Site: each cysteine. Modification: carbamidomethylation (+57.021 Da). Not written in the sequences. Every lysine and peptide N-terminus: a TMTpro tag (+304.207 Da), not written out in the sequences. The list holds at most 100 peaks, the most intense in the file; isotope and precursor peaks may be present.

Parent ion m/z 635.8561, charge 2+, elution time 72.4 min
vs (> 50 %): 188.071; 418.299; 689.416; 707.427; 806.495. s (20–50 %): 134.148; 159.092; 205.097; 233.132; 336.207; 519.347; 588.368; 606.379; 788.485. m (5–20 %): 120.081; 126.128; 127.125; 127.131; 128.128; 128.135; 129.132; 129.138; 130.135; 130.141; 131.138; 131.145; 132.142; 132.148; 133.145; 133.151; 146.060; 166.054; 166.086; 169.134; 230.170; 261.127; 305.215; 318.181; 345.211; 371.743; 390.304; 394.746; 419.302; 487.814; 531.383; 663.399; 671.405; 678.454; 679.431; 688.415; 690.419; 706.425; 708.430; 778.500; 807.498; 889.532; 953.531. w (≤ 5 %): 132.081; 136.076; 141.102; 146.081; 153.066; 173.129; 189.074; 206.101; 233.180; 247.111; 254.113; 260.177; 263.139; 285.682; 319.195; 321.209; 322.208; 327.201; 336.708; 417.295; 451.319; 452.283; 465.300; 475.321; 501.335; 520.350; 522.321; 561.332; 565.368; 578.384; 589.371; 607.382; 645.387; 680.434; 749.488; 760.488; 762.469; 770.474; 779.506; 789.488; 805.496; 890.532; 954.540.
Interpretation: LTSTVM[+15.9949]LW, probability 99%
Mods: oxidation on M6
Chemical formula: C52[13C]7H96N10[15N]2O16S
Error: +1.0 ppm
Matched intensity: 75%
Bond coverage: 7 of 7
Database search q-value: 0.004
Species: Homo sapiens
Peptide ends: one end was not made by the enzyme
Peak labels: 707.427 [b4] | 689.416 [b4-H2O] | 418.299 [b1] | 806.495 [b5] | 205.097 [y1] | 233.132 [int. M[+15.9949]L-CO] | 519.347 [b2] | 606.379 [b3] | 134.148 [tag reporter] | 588.368 [b3-H2O] | 788.485 [b5-H2O] | 159.092 [imm(W)] | 318.181 [y2] | 131.138 [tag reporter] | 130.135 [tag reporter] | 126.128 [tag reporter] | 133.151 [tag reporter] | 128.135 [tag reporter] | 128.128 [tag reporter] | 131.145 [tag reporter] | 708.430 [b4 13C] | 132.142 [tag reporter] | 390.304 [a1] | 129.132 [tag reporter] | 679.431 [a4] | 127.131 [tag reporter] | 129.138 [tag reporter] | 127.125 [tag reporter] | 778.500 [a5] | 305.215 [cleaved tag] | 132.148 [tag reporter] | 889.532 [b6-CH4SO] | 130.141 [tag reporter] | 690.419 [b4-H2O 13C] | 133.145 [tag reporter] | 953.531 [b6] | 807.498 [b5 13C] | 261.127 [int. M[+15.9949]L] | 419.302 [b1 13C] | 789.488 [b5-H2O 13C] | 607.382 [b3 13C] | 578.384 [a3] | 247.111 [int. VM[+15.9949]] | 520.350 [b2 13C] | 890.532 [b6-CH4SO 13C] | 501.335 [b2-H2O] | 206.101 [y1 13C] | 589.371 [b3-H2O 13C] | 779.506 [a5 13C] | 954.540 [b6 13C] | 680.434 [a4 13C]

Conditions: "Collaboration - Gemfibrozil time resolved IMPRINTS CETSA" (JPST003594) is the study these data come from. Sample species: Homo sapiens. Conditions of this sample: strain: PC3; fraction: 18. Enzyme: trypsin. For these measurements the instrument was Q Exactive and fragmentation was done by HCD.